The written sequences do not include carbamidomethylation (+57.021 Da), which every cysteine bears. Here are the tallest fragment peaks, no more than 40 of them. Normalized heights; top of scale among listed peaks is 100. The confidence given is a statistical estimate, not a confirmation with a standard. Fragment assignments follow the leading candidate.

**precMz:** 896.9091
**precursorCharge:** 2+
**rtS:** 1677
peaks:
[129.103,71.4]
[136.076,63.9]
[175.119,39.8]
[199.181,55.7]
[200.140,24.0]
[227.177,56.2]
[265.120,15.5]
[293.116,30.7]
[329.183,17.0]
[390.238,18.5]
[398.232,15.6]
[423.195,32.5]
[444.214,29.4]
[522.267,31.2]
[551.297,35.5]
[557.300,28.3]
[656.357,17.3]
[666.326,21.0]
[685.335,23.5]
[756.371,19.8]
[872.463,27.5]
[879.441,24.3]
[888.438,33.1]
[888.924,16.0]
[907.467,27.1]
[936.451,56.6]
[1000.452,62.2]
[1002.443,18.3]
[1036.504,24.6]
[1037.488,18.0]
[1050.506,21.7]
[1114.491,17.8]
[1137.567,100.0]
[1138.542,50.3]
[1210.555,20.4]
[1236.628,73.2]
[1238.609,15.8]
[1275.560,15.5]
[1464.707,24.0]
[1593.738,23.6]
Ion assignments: y3 (423.195); y4 (522.267); y5 (685.335); y6 (756.371); y8 (1000.452); y9 (1114.491); b2 (227.177); b3 (390.238); y1-H2O (129.103); y8-CH4SO (936.451); y9-CH4SO (1050.506); a2 (199.181); Imm-Y (136.076)
Interpretation: LLYECNPM[+15.9949]AYVM[+15.9949]EK
Probability: 99%
Mods: oxidation on M8 and oxidation on M12 | Molecular formula: C78H121N17O25S3 | Calculated monoisotopic mass: 1791.7882 Da | Precursor error: +8.6 ppm | Explained intensity: 40% | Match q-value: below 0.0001 | Order not fixed by the main ion series: E4-C5, P7-M8, M12-K14

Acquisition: Sample from Homo sapiens. Experimental condition: material: kidney biopsy, formalin-fixed paraffin-embedded; clinical group: focal segmental glomerulosclerosis (children). enzyme=trypsin. Spectra were acquired by HCD fragmentation; the instrument was Q Exactive HF.